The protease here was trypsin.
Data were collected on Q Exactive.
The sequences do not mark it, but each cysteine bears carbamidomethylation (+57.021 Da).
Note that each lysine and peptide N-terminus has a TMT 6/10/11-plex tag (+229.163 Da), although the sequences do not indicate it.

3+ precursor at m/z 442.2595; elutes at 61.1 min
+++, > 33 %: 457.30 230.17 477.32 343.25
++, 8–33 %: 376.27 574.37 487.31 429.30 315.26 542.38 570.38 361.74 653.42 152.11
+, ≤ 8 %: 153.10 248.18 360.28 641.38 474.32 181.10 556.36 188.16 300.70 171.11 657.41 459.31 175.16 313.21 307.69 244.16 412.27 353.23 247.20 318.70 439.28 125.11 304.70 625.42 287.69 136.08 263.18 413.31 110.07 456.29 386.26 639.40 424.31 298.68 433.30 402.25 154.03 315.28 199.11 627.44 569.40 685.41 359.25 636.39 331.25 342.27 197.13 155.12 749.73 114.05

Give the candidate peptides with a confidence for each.
LNIT[+79.9663]PTK (high, 99%)

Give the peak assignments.
y1 +K at 376.27; y2 +T at 477.32; y3 +P at 574.37; y3++ at 287.69; b1 +L at 343.25; b2 +N at 457.30; b3 +I at 570.38; y1-NH3 at 359.25; y2-H2O at 459.31; y3-H2O at 556.36; y4-H3PO4 at 657.41; b2-H2O at 439.28; b4-H3PO4 at 653.42; a1 at 315.26; a2 at 429.30; a3 at 542.38; internal PT-CO at 171.11; internal PT-H2O at 181.10; internal PT at 199.11; tag ion at 230.17